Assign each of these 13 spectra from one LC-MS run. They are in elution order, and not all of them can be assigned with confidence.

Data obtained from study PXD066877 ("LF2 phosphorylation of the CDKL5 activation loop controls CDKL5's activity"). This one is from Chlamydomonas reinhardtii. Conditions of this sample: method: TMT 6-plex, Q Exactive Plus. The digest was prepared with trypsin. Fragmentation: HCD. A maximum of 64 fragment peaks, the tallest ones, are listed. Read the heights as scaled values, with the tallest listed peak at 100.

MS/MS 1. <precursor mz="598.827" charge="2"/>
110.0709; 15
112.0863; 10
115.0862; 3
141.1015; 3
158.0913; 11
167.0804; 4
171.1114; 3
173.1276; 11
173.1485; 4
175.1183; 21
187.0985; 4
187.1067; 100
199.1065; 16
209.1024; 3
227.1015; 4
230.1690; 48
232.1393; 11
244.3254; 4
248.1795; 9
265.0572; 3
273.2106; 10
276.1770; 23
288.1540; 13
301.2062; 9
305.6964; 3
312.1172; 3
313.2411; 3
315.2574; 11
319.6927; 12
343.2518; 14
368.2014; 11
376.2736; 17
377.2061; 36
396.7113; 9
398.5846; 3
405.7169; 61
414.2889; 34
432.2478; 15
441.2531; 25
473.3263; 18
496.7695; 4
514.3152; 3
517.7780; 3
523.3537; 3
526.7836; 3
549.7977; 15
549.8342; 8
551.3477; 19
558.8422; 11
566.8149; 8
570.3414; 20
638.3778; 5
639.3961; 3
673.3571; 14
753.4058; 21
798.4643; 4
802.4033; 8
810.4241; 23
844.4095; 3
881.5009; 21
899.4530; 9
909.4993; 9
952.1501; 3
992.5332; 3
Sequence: (+229.16)-IAHSDGVTPA (prob. 99%)
Mods: a TMT 6/10/11-plex tag on the N-terminus
Calculated monoisotopic mass: 1195.6400 Da
Residues whose order the peaks leave open: P9-A10
Annotated peaks: imm. H 110.0709 | int(TP-CO) 171.1114 | y2 187.1067 | int(TP) 199.1065 | int(AH) 209.1024 | intact tag 230.1690 | y3 288.1540 | a1 315.2574 | b1 343.2518 | b5-H2O^2 368.2014 | b5^2 377.2061 | b6-H2O^2 396.7113 | b6^2 405.7169 | b2 414.2889 | b8-H2O^2 496.7695 | a3 523.3537 | b3 551.3477 | b4 638.3778 | b5 753.4058 | b6 810.4241 | a7 881.5009 | b7 909.4993 | b8-H2O 992.5332

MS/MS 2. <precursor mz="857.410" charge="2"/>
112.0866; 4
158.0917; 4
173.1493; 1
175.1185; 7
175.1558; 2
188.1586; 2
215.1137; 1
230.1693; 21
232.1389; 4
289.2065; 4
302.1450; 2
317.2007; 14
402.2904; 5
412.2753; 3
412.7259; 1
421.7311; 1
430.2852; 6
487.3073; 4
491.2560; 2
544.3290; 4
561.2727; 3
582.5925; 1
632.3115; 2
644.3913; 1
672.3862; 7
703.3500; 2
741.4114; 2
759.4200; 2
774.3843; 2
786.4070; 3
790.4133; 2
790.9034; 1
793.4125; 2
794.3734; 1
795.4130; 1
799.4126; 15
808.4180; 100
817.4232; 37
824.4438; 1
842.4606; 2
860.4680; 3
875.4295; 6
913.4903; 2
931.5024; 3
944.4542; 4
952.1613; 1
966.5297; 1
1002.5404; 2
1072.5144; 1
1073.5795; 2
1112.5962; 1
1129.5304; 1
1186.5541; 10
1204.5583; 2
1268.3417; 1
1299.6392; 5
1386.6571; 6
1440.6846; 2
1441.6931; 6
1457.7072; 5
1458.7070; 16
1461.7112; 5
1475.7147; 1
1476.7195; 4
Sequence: (+229.16)-SLGGQS(+79.97)TAAAGGGASGR (prob. 75%); or (+229.16)-SLGGQST(+79.97)AAAGGGASGR (prob. 20%)
Localization is not certain.
Annotated peaks (first sequence): imm. R-NH3 112.0866 | y1-NH3 158.0917 | y1 175.1185 | y2-NH3 215.1137 | intact tag 230.1693 | y2 232.1389 | a1 289.2065 | y3-NH3 302.1450 | b1 317.2007 | a2 402.2904 | b2-H2O 412.2753 | b2 430.2852 | b3 487.3073 | b4 544.3290 | y7 561.2727 | y8 632.3115 | a5 644.3913 | b5 672.3862 | y9 703.3500 | b6-H3PO4 741.4114 | y10 774.3843 | precursor-H3PO4^2 808.4180 | b7-H3PO4 842.4606 | y11 875.4295 | b8-H3PO4 913.4903 | y12-H3PO4 944.4542 | y13-H3PO4 1072.5144 | b11-H3PO4 1112.5962 | y14-H3PO4 1129.5304 | y15-H3PO4 1186.5541 | y16-H3PO4 1299.6392

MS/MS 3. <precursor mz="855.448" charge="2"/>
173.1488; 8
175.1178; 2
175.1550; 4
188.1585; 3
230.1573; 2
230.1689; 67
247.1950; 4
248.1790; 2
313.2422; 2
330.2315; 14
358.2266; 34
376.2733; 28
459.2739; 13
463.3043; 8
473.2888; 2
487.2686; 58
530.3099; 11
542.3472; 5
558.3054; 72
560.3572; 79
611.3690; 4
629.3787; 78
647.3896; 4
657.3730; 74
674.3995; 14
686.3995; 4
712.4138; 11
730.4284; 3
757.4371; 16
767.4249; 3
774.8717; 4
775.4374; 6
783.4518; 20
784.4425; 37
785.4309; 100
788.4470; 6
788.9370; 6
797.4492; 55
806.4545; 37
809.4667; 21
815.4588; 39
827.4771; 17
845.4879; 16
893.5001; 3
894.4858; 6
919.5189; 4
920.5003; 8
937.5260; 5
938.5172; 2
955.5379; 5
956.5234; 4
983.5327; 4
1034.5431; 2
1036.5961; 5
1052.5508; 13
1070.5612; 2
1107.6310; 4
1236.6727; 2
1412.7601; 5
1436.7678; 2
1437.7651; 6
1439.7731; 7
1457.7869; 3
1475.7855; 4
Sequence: (+229.16)-QEAVQPTS(+79.97)PSK(+229.16) (prob. 95%)
Mods: a TMT 6/10/11-plex tag on the N-terminus, phosphorylation on S8 and a TMT 6/10/11-plex tag on K11
Calculated monoisotopic mass: 1708.8803 Da
Residues whose order the peaks leave open: P6-T7
Annotated peaks: intact tag 230.1689 | a1 330.2315 | b1 358.2266 | y1 376.2733 | a2 459.2739 | y2 463.3043 | b2 487.2686 | a3 530.3099 | y3-H2O 542.3472 | b3 558.3054 | y3 560.3572 | y4-H3PO4 629.3787 | b4 657.3730 | y5-H3PO4 730.4284 | a5 757.4371 | b5-H2O 767.4249 | b5 785.4309 | precursor-H3PO4^2 806.4545 | y6-H3PO4 827.4771 | y7-H3PO4 955.5379 | b7 983.5327 | b8-H3PO4 1052.5508

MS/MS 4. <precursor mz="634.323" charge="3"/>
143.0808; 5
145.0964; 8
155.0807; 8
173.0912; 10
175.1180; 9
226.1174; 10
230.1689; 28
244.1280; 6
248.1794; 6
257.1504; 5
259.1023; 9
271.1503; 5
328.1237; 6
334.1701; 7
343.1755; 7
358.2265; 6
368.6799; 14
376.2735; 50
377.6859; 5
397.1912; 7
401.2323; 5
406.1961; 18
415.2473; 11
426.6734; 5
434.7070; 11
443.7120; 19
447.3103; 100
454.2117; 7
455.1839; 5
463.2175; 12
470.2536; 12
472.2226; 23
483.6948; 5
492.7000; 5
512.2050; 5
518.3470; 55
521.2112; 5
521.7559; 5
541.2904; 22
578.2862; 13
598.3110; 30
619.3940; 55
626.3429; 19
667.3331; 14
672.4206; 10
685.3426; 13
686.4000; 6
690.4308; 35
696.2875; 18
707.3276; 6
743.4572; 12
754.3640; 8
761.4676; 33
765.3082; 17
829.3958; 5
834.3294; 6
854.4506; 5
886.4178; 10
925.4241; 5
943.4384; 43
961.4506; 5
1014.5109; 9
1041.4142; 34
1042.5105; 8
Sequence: (+229.16)-GGGS(+79.97)AGSSGGGVAATAAK(+229.16) (prob. 99%)
Mods: a TMT 6/10/11-plex tag on the N-terminus, phosphorylation on S4 and a TMT 6/10/11-plex tag on K18
Calculated monoisotopic mass: 1899.9457 Da
Residues whose order the peaks leave open: G1-G3, S4-G6, S7-G11
Annotated peaks: int(AA) 143.0808 | int(AT-CO) 145.0964 | int(AT-H2O) 155.0807 | int(AT) 173.0912 | int(AAT-H2O) 226.1174 | intact tag 230.1689 | int(AAT) 244.1280 | int(SGGG) 259.1023 | y1 376.2735 | b3 401.2323 | y2 447.3103 | b4-H3PO4 470.2536 | y3 518.3470 | b5-H3PO4 541.2904 | b6-H3PO4 598.3110 | y4 619.3940 | y5-H2O 672.4206 | b7-H3PO4 685.3426 | y5 690.4308 | b6 696.2875 | y6-H2O 743.4572 | y6 761.4676 | b7-H2O 765.3082 | b9-H3PO4 829.3958 | b10-H3PO4 886.4178 | b11-H3PO4 943.4384 | b11 1041.4142 | b12-H3PO4 1042.5105

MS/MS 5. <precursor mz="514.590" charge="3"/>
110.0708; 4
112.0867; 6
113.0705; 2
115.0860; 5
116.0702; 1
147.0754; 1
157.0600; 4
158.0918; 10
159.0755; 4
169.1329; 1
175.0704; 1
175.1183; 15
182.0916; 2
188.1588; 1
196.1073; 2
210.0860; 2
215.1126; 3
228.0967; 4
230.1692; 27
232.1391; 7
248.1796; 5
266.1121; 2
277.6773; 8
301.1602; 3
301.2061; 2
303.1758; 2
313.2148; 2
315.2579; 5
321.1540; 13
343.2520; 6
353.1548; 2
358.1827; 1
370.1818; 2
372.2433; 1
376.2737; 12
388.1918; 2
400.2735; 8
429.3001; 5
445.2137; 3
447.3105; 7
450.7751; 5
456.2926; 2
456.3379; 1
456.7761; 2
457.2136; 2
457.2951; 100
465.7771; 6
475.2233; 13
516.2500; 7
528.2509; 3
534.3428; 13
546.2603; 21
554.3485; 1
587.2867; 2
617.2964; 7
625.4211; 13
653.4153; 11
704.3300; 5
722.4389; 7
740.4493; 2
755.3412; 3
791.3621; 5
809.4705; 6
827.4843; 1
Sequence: (+229.16)-LGGPVSSAASSS(+79.97)GR (prob. 65%); or (+229.16)-LGGPVSSAASS(+79.97)SGR (prob. 25%); or (+229.16)-LGGPVSSAAS(+79.97)SSGR (prob. 10%)
Localization is not certain.
Annotated peaks (first sequence): imm. R-NH3 112.0867 | int(SS-CO) 147.0754 | int(SS-H2O) 157.0600 | y1-NH3 158.0918 | int(SA) 159.0755 | int(SS) 175.0704 | y1 175.1183 | y2-NH3 215.1126 | intact tag 230.1692 | y2 232.1391 | y3-H3PO4 301.1602 | a1 315.2579 | b1 343.2520 | y4-H3PO4 388.1918 | b2 400.2735 | a3 429.3001 | b3 457.2951 | y5-H3PO4 475.2233 | y6-H3PO4 546.2603 | b4 554.3485 | y7-H3PO4 617.2964 | a5 625.4211 | b5 653.4153 | y8-H3PO4 704.3300 | b6-H2O 722.4389 | b6 740.4493 | y9-H3PO4 791.3621 | b7-H2O 809.4705 | b7 827.4843

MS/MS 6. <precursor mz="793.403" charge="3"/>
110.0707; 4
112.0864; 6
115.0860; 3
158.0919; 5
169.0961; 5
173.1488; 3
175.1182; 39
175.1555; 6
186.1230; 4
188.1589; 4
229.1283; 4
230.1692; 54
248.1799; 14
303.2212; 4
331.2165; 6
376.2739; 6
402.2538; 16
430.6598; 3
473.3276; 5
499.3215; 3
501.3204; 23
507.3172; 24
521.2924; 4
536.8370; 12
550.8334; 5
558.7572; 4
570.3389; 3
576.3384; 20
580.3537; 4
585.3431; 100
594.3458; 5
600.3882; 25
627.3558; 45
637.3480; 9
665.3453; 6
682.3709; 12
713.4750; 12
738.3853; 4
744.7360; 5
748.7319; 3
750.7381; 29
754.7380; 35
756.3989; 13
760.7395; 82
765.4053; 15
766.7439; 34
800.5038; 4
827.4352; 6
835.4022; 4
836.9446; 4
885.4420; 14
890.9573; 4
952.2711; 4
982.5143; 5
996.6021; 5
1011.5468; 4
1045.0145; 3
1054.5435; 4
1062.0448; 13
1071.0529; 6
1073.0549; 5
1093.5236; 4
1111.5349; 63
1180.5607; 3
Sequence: (+229.16)-TAVVLSGRSS(+79.97)PEEEPAAAAAR (prob. 98%)
Mods: a TMT 6/10/11-plex tag on the N-terminus and phosphorylation on S10
Calculated monoisotopic mass: 2377.1842 Da
Residues whose order the peaks leave open: G7-R8, P11-E12, P15-A20
Annotated peaks: imm. R-NH3 112.0864 | y1-NH3 158.0919 | int(PA) 169.0961 | y1 175.1182 | y2-NH3 229.1283 | intact tag 230.1692 | a1 303.2212 | b1 331.2165 | b2 402.2538 | a3 473.3276 | b3 501.3204 | b8^2 507.3172 | b9^2 550.8334 | b10-H3PO4^2 585.3431 | b4 600.3882 | y7 627.3558 | b5 713.4750 | y8-H2O 738.3853 | y8 756.3989 | precursor-H3PO4^3 760.7395 | b6 800.5038 | b14-H3PO4^2 827.4352 | y9 885.4420 | b18-H3PO4^2 982.5143 | b8-NH3 996.6021 | y11-H2O 1093.5236 | y11 1111.5349 | y12-H3PO4 1180.5607

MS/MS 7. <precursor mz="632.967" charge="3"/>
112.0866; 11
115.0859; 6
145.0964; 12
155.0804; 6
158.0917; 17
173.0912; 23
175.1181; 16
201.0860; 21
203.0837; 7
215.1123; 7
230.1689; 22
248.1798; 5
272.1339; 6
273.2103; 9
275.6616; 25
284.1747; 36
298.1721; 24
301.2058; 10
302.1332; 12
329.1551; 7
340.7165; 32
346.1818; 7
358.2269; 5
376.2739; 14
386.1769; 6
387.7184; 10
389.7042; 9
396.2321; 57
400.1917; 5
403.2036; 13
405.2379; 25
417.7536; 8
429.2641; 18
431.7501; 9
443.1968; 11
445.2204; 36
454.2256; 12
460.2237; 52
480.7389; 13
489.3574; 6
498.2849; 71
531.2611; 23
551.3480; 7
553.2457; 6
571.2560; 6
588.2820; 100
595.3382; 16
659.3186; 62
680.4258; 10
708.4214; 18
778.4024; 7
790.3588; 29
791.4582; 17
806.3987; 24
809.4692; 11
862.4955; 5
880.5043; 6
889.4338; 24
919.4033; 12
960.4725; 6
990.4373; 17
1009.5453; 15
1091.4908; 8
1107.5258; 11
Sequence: (+229.16)-AQS(+79.97)PLTAEMAGAGGGGGR (prob. 99%)
Mods: a TMT 6/10/11-plex tag on the N-terminus and phosphorylation on S3
Calculated monoisotopic mass: 1895.8764 Da
Residues whose order the peaks leave open: S3-L5
Annotated peaks: imm. R-NH3 112.0866 | int(TA-CO) 145.0964 | int(TA-H2O) 155.0804 | y1-NH3 158.0917 | int(TA) 173.0912 | y1 175.1181 | int(AE) 201.0860 | int(MA) 203.0837 | y2-NH3 215.1123 | intact tag 230.1689 | y3-NH3 272.1339 | a1 273.2103 | b1 301.2058 | int(TAE) 302.1332 | y4-NH3 329.1551 | y4 346.1818 | y5-NH3 386.1769 | y5 403.2036 | b2 429.2641 | y6-NH3 443.1968 | y6 460.2237 | b3-H3PO4 498.2849 | y7 531.2611 | y8-NH3 571.2560 | y8 588.2820 | b4-H3PO4 595.3382 | y9 659.3186 | b5-H3PO4 708.4214 | a5 778.4024 | y10 790.3588 | b5 806.3987 | b6-H3PO4 809.4692 | b7-H3PO4 880.5043 | b6-H2O 889.4338 | y11 919.4033 | b7-H2O 960.4725 | y12 990.4373 | b8-H3PO4 1009.5453 | y13 1091.4908 | b8 1107.5258

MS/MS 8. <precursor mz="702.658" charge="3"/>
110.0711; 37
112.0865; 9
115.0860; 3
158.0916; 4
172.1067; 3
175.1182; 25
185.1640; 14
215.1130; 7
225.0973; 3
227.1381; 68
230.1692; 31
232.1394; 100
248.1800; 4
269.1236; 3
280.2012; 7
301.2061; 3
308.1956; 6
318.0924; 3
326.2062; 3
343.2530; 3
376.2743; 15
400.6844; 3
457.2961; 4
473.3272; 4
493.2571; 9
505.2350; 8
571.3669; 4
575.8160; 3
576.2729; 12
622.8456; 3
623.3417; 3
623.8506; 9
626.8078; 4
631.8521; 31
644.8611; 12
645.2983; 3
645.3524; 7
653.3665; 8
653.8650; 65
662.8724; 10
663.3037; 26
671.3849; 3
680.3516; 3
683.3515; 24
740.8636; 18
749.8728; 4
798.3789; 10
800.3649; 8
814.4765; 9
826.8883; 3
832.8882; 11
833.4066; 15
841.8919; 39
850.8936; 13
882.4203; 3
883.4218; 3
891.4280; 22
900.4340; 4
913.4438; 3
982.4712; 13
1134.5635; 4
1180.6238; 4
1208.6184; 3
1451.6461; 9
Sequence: (+42.01)-ALVSDDLNRS(+79.97)LHSAGTDGR (prob. 99%)
Mods: acetylation on the N-terminus and phosphorylation on S10
Calculated monoisotopic mass: 2104.9539 Da
Residues whose order the peaks leave open: A1-L2, S4-S10, G15-D17
Annotated peaks: imm. H 110.0711 | imm. R-NH3 112.0865 | y1-NH3 158.0916 | y1 175.1182 | y2-NH3 215.1130 | int(HS) 225.0973 | b2 227.1381 | y2 232.1394 | b3-H2O 308.1956 | int(SDD) 318.0924 | b3 326.2062 | y8^2 400.6844 | y5 505.2350 | y6 576.2729 | y12-H3PO4^2 626.8078 | y7-H2O 645.2983 | y7 663.3037 | y13-H3PO4^2 683.3515 | y14-H3PO4^2 740.8636 | y15-H3PO4^2 798.3789 | y8 800.3649 | y16-H3PO4^2 841.8919 | y17-H3PO4^2 891.4280 | y9 913.4438 | y10-H3PO4 982.4712 | b11-H3PO4 1208.6184

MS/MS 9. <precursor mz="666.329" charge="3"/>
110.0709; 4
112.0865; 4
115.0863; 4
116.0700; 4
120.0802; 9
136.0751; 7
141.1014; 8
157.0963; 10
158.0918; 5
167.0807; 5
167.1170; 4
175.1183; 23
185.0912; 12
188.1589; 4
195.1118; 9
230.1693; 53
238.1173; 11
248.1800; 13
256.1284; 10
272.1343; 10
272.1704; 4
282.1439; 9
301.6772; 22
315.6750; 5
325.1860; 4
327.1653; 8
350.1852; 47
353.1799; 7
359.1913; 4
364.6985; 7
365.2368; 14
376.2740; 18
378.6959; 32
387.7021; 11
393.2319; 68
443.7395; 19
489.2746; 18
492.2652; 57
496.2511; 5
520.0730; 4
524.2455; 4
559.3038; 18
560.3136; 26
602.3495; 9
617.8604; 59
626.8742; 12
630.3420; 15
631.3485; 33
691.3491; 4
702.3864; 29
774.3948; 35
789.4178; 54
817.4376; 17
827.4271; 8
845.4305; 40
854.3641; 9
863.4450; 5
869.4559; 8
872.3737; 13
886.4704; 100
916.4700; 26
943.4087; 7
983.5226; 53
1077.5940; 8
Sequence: (+229.16)-YPS(+79.97)ASGAAPPSAAASLGGR (prob. 98%)
Mods: a TMT 6/10/11-plex tag on the N-terminus and phosphorylation on S3
Calculated monoisotopic mass: 1995.9618 Da
Residues whose order the peaks leave open: P2-G6, S15-G18
Annotated peaks: imm. R-NH3 112.0865 | imm. Y 136.0751 | int(PS-CO) 157.0963 | y1-NH3 158.0918 | int(PS-H2O) 167.0807 | int(PP-CO) 167.1170 | y1 175.1183 | int(PS) 185.0912 | int(PP) 195.1118 | intact tag 230.1693 | int(PSA-H2O) 238.1173 | int(PSA) 256.1284 | y3-NH3 272.1343 | int(PPS) 282.1439 | int(PSAA) 327.1653 | int(APPS) 353.1799 | a1 365.2368 | b1 393.2319 | y10^2 443.7395 | y5 489.2746 | y11^2 492.2652 | b3-H3PO4 559.3038 | y6 560.3136 | b4-H3PO4 630.3420 | y7 631.3485 | y8 702.3864 | b6-H3PO4 774.3948 | y9 789.4178 | b7-H3PO4 845.4305 | b6-H2O 854.3641 | b6 872.3737 | y10 886.4704 | b8-H3PO4 916.4700 | b7 943.4087 | y11 983.5226

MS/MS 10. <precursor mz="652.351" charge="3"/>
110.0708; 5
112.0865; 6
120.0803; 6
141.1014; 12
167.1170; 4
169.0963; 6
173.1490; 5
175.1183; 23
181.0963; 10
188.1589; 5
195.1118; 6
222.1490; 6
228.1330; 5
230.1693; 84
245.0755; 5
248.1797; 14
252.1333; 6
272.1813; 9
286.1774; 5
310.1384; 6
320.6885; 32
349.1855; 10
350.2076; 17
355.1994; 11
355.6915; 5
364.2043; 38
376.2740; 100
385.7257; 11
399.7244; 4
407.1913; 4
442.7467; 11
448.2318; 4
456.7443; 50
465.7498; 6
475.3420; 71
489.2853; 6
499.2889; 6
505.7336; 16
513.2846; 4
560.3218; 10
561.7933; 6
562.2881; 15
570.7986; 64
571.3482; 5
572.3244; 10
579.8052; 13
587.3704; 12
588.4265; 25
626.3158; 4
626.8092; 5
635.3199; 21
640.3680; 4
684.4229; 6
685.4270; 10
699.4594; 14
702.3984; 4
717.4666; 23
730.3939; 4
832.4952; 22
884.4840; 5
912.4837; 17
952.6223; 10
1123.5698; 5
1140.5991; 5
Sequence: (+229.16)-RGQS(+79.97)SANLDELVK(+229.16) (prob. 95%); or (+229.16)-RGQSS(+79.97)ANLDELVK(+229.16) (prob. 5%)
Localization is not certain.
Mods: a TMT 6/10/11-plex tag on the N-terminus, phosphorylation on S4 and a TMT 6/10/11-plex tag on K13
Calculated monoisotopic mass: 1954.0291 Da
Residues whose order the peaks leave open: R1-G2, S4-N7
Annotated peaks (first sequence): imm. R-NH3 112.0865 | b2^2 222.1490 | int(NL) 228.1330 | intact tag 230.1693 | int(DE) 245.0755 | b3^2 286.1774 | b4-H3PO4^2 320.6885 | b5-H3PO4^2 364.2043 | y1 376.2740 | b6-H3PO4^2 399.7244 | b7-H3PO4^2 456.7443 | y2 475.3420 | b7^2 505.7336 | b8-H3PO4^2 513.2846 | b9-H3PO4^2 570.7986 | b3 571.3482 | y3 588.4265 | b10-H3PO4^2 635.3199 | b4-H3PO4 640.3680 | y4-H2O 699.4594 | y4 717.4666 | y5 832.4952 | b7-H3PO4 912.4837 | b9-H3PO4 1140.5991

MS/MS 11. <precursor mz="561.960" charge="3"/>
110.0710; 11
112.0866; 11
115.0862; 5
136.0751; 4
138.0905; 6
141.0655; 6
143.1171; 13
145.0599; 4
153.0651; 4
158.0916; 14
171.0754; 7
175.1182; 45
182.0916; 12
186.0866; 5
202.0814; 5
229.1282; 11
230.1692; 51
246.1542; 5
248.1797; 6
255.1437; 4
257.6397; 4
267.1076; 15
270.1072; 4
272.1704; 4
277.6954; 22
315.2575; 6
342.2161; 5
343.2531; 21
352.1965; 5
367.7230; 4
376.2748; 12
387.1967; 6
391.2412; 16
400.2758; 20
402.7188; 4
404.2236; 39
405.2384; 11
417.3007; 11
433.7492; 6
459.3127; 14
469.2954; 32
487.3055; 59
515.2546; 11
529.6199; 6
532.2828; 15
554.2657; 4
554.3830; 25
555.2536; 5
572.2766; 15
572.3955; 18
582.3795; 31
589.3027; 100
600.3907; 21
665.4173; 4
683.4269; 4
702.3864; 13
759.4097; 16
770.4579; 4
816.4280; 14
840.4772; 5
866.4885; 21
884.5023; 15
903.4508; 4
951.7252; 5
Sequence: (+229.16)-LGSIT(+79.97)SGGLGQGTAR (prob. 90%); or (+229.16)-LGSITS(+79.97)GGLGQGTAR (prob. 10%)
Localization is not certain.
Mods: a TMT 6/10/11-plex tag on the N-terminus and phosphorylation on T5
Calculated monoisotopic mass: 1682.8556 Da
Residues whose order the peaks leave open: T5-S6, G12-T13
Annotated peaks (first sequence): imm. R-NH3 112.0866 | int(GS) 145.0599 | y1-NH3 158.0916 | y1 175.1182 | int(GQ) 186.0866 | int(SGG) 202.0814 | y2-NH3 229.1282 | intact tag 230.1692 | y2 246.1542 | y5-H2O^2 257.6397 | a1 315.2575 | b1 343.2531 | y4-NH3 387.1967 | b2 400.2758 | y4 404.2236 | a3 459.3127 | b3-H2O 469.2954 | b3 487.3055 | y5-NH3 515.2546 | y5 532.2828 | y6-NH3 572.2766 | a4 572.3955 | b4-H2O 582.3795 | y6 589.3027 | b4 600.3907 | b5-H3PO4 683.4269 | y7 702.3864 | y8 759.4097 | b6-H3PO4 770.4579 | y9 816.4280 | b8-H3PO4 884.5023

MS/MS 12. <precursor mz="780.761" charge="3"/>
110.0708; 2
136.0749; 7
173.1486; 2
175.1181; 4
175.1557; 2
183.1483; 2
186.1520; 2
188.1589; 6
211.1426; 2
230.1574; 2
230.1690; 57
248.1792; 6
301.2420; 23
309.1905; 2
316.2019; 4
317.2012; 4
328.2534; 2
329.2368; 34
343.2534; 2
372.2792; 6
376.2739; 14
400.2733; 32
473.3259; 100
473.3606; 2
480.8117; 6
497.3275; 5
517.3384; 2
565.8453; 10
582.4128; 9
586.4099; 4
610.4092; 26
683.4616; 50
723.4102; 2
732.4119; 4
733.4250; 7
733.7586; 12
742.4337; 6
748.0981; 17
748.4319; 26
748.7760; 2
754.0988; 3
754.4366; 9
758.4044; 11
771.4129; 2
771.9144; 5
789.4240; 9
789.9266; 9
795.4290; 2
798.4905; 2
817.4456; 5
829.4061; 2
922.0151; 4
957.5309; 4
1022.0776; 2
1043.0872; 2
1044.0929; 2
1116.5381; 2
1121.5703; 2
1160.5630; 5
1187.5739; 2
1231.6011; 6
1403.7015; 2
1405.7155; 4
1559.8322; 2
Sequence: (+229.16)-VAPLPPRTS(+79.97)GAGEDPLPK(+229.16) (prob. 70%); or (+229.16)-VAPLPPRT(+79.97)SGAGEDPLPK(+229.16) (prob. 30%)
Localization is not certain.
Annotated peaks (first sequence): int(PL-CO) 183.1483 | int(PL) 211.1426 | intact tag 230.1690 | a1 301.2420 | b1 329.2368 | a2 372.2792 | y1 376.2739 | b2 400.2733 | y2 473.3259 | b7^2 480.8117 | b3 497.3275 | b9-H3PO4^2 565.8453 | a4 582.4128 | y3 586.4099 | b4 610.4092 | y4 683.4616 | precursor-H3PO4^3 748.0981 | precursor-H3PO4^3 iso1 748.4319 | y5 798.4905 | b14^2 829.4061 | y16-H3PO4^2 922.0151 | y17-H3PO4^2 957.5309 | b14-H3PO4 1559.8322

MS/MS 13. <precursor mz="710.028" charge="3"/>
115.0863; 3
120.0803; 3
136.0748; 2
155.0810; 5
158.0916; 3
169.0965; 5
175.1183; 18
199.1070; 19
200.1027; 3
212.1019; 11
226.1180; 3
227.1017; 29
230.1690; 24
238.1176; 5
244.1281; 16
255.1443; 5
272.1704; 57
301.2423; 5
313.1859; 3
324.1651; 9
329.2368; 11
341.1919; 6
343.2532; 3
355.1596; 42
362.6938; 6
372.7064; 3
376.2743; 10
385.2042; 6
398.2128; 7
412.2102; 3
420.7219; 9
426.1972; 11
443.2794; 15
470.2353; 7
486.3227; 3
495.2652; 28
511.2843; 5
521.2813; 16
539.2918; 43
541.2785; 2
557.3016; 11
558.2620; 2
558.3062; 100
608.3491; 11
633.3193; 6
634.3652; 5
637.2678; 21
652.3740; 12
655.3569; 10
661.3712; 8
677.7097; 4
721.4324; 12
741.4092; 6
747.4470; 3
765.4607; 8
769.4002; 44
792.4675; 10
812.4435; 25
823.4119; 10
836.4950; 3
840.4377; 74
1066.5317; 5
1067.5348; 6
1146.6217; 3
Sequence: (+229.16)-VNDPNAPEQALIPTS(+79.97)PR (prob. 98%)
Mods: a TMT 6/10/11-plex tag on the N-terminus and phosphorylation on S15
Calculated monoisotopic mass: 2127.0564 Da
Residues whose order the peaks leave open: P7-E8, Q9-I12, P13-S15
Annotated peaks: y1-NH3 158.0916 | int(AP) 169.0965 | y1 175.1183 | int(PT) 199.1070 | int(QA) 200.1027 | int(PN) 212.1019 | int(PE) 227.1017 | intact tag 230.1690 | y2-NH3 255.1443 | y2 272.1704 | a1 301.2423 | int(QAL) 313.1859 | b1 329.2368 | y3-H3PO4 341.1919 | int(PEQ) 355.1596 | int(APEQ) 426.1972 | b2 443.2794 | y5-H3PO4 539.2918 | b3-NH3 541.2785 | b3 558.3062 | y5 637.2678 | y6-H3PO4 652.3740 | b4 655.3569 | a5 741.4092 | y7-H3PO4 765.4607 | b5 769.4002 | a6 812.4435 | b6-NH3 823.4119 | y8-H3PO4 836.4950 | b6 840.4377 | b8 1066.5317 | b8 iso1 1067.5348